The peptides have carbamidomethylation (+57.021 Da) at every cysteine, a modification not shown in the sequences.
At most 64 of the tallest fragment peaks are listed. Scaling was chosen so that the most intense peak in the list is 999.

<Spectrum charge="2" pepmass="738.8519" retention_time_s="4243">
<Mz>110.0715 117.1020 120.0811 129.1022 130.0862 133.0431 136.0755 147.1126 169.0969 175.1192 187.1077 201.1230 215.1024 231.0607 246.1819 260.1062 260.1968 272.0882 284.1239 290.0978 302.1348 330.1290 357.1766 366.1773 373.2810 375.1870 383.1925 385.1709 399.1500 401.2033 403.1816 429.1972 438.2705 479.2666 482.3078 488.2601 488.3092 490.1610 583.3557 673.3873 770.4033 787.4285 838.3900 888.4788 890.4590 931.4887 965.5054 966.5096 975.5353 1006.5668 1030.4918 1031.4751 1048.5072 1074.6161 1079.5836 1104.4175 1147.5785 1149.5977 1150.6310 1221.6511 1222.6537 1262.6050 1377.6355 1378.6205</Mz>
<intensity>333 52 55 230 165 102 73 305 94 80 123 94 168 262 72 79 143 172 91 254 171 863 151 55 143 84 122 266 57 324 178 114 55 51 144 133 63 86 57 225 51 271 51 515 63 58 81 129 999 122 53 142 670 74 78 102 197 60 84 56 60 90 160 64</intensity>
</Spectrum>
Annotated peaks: 147.1126 -> y1 +K, 260.1968 -> y2 +I, 373.2810 -> y3 +L, 488.3092 -> y4 +D, 673.3873 -> y6 +GQ, 787.4285 -> y7 +N, 888.4788 -> y8 +T, 1048.5072 -> y9 +C, 1147.5785 -> y10 +V, 1262.6050 -> y11 +D, 1377.6355 -> y12 +N(deam), 215.1024 -> b2 +VN(deam), 330.1290 -> b3 +D, 429.1972 -> b4 +V, 1104.4175 -> b10, 129.1022 -> y1-H2O, 130.0862 -> y1-NH3, 770.4033 -> y7-NH3, 1030.4918 -> y9-H2O, 1031.4751 -> y9-NH3, 187.1077 -> a2, 302.1348 -> a3, 401.2033 -> a4, 231.0607 -> int N(deam)D, 260.1062 -> int VC, 357.1766 -> int QDL, 490.1610 -> int N(deam)DVC, 133.0431 -> immonium C(cam)
Suggested sequence: VN(deam)DVCTNGQDLIK (near certain)
Error: -2.3 ppm
Share of listed intensity explained: 57%
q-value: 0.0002
Taxon: Mus musculus
Observed mass: 1475.689 Da

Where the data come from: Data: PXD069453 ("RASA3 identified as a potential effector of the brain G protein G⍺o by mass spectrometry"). Origin (species): Mus musculus. Experimental condition: material: whole brain lysate immunoprecipitate; treatment: control IgG IP; extract: gel plug in-gel tryptic digest. The protein sample was treated with trypsin for digestion. The data come from Q Exactive Plus.